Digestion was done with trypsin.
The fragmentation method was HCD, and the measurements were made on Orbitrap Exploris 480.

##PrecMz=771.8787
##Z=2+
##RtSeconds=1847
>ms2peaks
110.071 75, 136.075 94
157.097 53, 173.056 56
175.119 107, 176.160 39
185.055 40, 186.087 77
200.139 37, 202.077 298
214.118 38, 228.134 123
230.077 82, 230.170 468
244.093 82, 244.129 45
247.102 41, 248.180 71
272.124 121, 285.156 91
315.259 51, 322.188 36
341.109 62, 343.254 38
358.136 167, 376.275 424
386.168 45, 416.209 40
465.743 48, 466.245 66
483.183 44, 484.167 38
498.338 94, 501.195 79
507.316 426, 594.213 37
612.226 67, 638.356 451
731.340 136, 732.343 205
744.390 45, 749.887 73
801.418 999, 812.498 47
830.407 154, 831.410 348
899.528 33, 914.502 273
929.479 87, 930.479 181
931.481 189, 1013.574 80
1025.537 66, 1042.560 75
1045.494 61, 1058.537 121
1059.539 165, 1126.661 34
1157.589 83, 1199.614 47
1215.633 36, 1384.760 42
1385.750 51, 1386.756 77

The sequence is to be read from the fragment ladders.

The neutral mass is 1541.743 Da for the 2+ precursor at m/z 771.8787.

The y ladder begins at 19.018 (water plus a proton) and is read from the C-terminus:
y1 376.275: +357.257 = K(+229.16)
y2 507.316: +131.041 = M
y3 638.356: +131.040 = M
y4 801.418: +163.062 = Y
y5 914.502: +113.084 = L/I
y6 1042.560: +128.058 = Q
y7 1157.589: +115.029 = D
Delta (MH+ - last y): 385.16 = a gap, not read here

b ladder (N-terminus first), start = proton (1.007):
b2 173.056: +172.049 = a gap consistent with D + G
b3 272.124: +99.068 = V
b4 386.168: +114.044 = N
b5 501.195: +115.027 = D

So far the sequence reads {172.049}VNDQLYMMK[+229.1629], with masses in place of the unread parts. Each L may be isoleucine.

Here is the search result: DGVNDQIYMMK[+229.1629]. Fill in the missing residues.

Gap 172.049 -> DG (172.048)
The whole peptide comes to 1541.742 Da, against 1541.743 measured.

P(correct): 0.99
Fragment assignments: imm. Y (136.08), int GV (157.10), b2+ (173.06), int VN (214.12), int ND (230.08), cleaved tag (230.17), int DQ (244.09), a3+ (244.13), b3+ (272.12), int NDQ (358.14), y1+ (376.28), b4+ (386.17), b5-H2O+ (483.18), b5-NH3+ (484.17), b5+ (501.20), y2+ (507.32), b6-NH3+ (612.23), y3+ (638.36), y4+ (801.42), y5+ (914.50), y6-NH3+ (1025.54), y6+ (1042.56), y7+ (1157.59)